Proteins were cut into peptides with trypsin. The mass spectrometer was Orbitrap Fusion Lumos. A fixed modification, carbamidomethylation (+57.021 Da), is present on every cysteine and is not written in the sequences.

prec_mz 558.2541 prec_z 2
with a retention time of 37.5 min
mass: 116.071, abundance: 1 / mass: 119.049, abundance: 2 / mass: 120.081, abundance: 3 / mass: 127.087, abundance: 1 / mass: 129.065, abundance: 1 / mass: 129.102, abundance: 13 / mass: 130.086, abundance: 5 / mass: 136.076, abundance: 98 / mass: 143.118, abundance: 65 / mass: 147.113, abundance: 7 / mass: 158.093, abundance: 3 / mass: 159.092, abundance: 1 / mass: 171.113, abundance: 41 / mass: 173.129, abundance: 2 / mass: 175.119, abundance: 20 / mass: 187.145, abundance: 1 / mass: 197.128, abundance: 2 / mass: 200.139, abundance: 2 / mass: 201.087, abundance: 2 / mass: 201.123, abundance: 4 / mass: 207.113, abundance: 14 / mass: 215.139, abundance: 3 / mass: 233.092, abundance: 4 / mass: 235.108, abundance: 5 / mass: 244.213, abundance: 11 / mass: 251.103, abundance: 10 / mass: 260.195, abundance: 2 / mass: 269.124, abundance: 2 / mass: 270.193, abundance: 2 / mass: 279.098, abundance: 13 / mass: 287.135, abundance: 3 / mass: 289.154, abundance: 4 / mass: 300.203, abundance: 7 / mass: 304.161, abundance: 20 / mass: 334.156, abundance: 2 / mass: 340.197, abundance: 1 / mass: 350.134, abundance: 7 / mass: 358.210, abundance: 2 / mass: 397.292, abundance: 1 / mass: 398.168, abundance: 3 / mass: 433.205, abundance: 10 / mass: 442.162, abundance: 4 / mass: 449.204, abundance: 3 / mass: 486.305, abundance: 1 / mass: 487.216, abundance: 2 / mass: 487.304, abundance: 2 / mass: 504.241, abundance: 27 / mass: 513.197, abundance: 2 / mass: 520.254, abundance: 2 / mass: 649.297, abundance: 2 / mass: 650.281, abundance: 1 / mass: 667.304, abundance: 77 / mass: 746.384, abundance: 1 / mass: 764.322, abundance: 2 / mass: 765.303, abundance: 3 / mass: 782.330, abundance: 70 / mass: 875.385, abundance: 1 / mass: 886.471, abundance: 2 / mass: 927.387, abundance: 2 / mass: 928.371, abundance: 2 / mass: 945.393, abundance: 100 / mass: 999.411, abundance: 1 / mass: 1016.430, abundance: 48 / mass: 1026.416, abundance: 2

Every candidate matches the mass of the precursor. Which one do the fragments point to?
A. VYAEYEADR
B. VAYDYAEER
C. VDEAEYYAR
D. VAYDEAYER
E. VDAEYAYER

The peptide is VAYDYAEER (B).

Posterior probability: 0.99
Ion assignments:
945.393 y7
136.076 imm. Y
667.304 y5
782.330 y6
143.118 a2
1016.430 y8
171.113 b2
504.241 y4
175.119 y1
304.161 y2
207.113 internal AY-CO
279.098 internal YD
433.205 y3
251.103 internal YD-CO
350.134 internal AYD
235.108 internal AY
442.162 internal YDY
287.135 y2-NH3
158.093 y1-NH3
765.303 y6-NH3
449.204 b4
764.322 y6-H2O
513.197 internal AYDY
487.216 y4-NH3
334.156 y5²⁺
928.371 y7-NH3
201.087 internal AE
649.297 y5-H2O
927.387 y7-H2O
650.281 y5-NH3
999.411 y8-NH3